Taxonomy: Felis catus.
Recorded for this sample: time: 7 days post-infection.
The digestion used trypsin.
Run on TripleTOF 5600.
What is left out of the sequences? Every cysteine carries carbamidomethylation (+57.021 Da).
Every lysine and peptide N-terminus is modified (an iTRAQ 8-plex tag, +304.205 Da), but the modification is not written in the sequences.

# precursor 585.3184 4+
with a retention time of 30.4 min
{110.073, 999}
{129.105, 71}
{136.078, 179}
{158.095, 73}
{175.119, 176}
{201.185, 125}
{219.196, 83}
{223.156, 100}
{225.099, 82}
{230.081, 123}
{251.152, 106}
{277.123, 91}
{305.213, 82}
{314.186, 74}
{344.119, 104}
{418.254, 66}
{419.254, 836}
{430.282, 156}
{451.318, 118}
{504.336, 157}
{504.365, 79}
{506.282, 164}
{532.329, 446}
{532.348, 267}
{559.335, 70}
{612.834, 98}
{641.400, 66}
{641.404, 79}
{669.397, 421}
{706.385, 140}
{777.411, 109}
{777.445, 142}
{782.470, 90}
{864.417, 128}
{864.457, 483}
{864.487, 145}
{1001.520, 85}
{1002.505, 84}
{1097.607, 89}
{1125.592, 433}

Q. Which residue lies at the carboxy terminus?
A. Arginine [R].

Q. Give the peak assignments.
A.
175.119  y1 +R
430.282  y4 +VGV
706.385  y6 +FE
777.411  y7 +A
864.457  y8 +S
1001.520  y9 +H
419.254  b1 +N
532.348  b2 +I
669.397  b3 +H
782.470  b4 +I
506.282  b6²⁺ +ND
1125.592  b7 +N
612.834  b8²⁺ +V
158.095  y1-NH3
314.186  y3-NH3
504.336  a2
641.404  a3
223.156  int IH-CO
225.099  int HS
251.152  int IH
344.119  int NDN
110.073  H immonium
305.213  intact tag

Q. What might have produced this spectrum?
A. NIHINDNVLHSAFEVGVR
Confidence in the match: firm

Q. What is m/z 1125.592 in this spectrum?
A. Ion: b7. m/z: 1125.592. Corresponds to the first 7 residues (NIHINDN), charge 1+.